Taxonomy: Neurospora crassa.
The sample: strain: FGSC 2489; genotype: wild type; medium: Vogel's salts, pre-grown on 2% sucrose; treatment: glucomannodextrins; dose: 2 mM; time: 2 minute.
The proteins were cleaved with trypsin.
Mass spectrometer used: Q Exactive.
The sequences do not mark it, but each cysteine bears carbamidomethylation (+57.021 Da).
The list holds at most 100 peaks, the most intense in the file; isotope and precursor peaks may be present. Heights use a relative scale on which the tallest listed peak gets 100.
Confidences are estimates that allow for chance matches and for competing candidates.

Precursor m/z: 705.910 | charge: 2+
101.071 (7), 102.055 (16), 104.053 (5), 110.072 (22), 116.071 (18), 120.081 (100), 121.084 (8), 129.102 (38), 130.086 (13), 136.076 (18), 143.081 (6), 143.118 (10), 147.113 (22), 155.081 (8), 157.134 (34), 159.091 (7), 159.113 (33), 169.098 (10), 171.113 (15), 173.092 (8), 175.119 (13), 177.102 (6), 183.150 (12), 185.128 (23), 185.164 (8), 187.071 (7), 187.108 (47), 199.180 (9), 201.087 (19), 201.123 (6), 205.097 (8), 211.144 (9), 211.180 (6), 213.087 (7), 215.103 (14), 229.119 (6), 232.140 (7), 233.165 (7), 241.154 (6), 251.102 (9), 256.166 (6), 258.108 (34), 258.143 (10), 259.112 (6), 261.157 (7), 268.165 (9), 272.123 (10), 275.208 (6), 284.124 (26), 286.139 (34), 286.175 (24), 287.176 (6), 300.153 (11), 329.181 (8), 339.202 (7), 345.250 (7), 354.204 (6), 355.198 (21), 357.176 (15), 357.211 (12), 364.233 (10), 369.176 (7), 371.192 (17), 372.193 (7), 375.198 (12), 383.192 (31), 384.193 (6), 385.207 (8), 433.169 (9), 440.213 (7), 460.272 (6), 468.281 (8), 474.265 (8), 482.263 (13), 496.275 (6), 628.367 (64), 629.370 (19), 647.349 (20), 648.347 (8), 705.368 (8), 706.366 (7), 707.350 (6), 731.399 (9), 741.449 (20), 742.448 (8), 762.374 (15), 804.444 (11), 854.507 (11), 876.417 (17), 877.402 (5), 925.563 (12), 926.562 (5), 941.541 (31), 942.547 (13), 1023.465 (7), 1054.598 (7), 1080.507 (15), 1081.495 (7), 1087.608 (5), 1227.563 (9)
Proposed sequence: SVVAEAIIPADVVK
Chance of being right: 99%
Runners-up: none
Elemental formula: C64H111N15O20 | Calculated mass: 1409.8130 Da | From protein: 3-hydroxy-3-methylglutaryl coenzyme A reductase (NCU00712, Q7SET4) | Taxon: Neurospora crassa | Neutral mass: 1409.805 Da | Order not fixed by the main ion series: S1-V2, A6-I7, P9-A10
Peaks accounted for:
| m/z | ion |
|---|---|
| 102.055 | imm. E |
| 129.102 | y1-H2O |
| 130.086 | y1-NH3 |
| 147.113 | y1 |
| 159.113 | a2 |
| 169.098 | b2-H2O |
| 187.108 | b2 |
| 268.165 | b3-H2O |
| 272.123 | AEA internal |
| 284.124 | PAD internal |
| 286.139 | ADV internal |
| 286.175 | b3 |
| 287.176 | b3 M+1 |
| 300.153 | VAE internal |
| 339.202 | b4-H2O |
| 345.250 | y3 |
| 357.211 | b4 |
| 371.192 | VAEA internal |
| 372.193 | VAEA internal M+1 |
| 383.192 | PADV internal |
| 384.193 | PADV internal M+1 |
| 385.207 | AEAI internal |
| 460.272 | y4 |
| 628.367 | y6 |
| 629.370 | y6 M+1 |
| 741.449 | y7 |
| 742.448 | y7 M+1 |
| 925.563 | y9 |
| 926.562 | y9 M+1 |
| 1054.598 | y10 |